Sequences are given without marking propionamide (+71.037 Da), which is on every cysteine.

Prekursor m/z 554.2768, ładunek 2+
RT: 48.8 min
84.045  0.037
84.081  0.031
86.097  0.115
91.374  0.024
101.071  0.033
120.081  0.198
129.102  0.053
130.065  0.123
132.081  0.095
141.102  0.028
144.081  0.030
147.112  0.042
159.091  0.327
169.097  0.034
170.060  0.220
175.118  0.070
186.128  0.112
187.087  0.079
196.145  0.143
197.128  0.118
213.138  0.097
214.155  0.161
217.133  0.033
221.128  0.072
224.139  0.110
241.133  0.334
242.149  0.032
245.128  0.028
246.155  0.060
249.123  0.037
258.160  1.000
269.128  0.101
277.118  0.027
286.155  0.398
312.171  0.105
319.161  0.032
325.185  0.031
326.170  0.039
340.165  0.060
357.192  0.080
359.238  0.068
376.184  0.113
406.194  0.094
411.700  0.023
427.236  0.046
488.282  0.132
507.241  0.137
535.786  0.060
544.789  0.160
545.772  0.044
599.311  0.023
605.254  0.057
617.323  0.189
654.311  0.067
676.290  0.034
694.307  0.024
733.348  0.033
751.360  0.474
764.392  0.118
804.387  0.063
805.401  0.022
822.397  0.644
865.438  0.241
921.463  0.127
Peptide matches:
1. WVAPFTSGDK - very high, 99%
Modifications: none
Elemental formula: C52H74N12O15
Intensity explained: 55%
Backbone bonds with an ion: 8 of 9
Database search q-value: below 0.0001
From protein: Short-chain specific acyl-CoA dehydrogenase, mitochondrial (ACADS, Q3ZBF6)
Precursor neutral mass: 1106.539 Da
Interpreted peaks: a2 258.160; y8 822.397; y7 751.360; b2 286.155; immonium W 159.091; immonium F 120.081; y5 507.241; y9 921.463; y7^2 376.184; y4 406.194; b3 357.192; int(FT-CO) 221.128; y6 654.311; y8-H2O 804.387; int(PFTSGD) 605.254; y1-H2O 129.102; y1 147.112; int(FT) 249.123; int(AP) 169.097; y7-H2O 733.348; int(PF-CO) 217.133; y3 319.161; immonium K-NH3 84.081; int(PF) 245.128; int(AP-CO) 141.102; y8^2 411.700
Likely co-fragmented peptide: QLTFEEIAR, 2+, precursor 553.80. Ions: y1 175.118; b2 242.149; y2 246.155; y3 359.238; y4 488.282; y5 617.323; y6 764.392; y7 865.438

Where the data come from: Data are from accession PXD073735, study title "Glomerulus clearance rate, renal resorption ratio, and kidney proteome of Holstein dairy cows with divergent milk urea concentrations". Sample species: Bos taurus. Sample conditions: strain: German Holstein; material: kidney cortex and medulla; medium: total mixed ration, 15% crude protein. Protease: trypsin. The mass spectrometer was Q Exactive HF.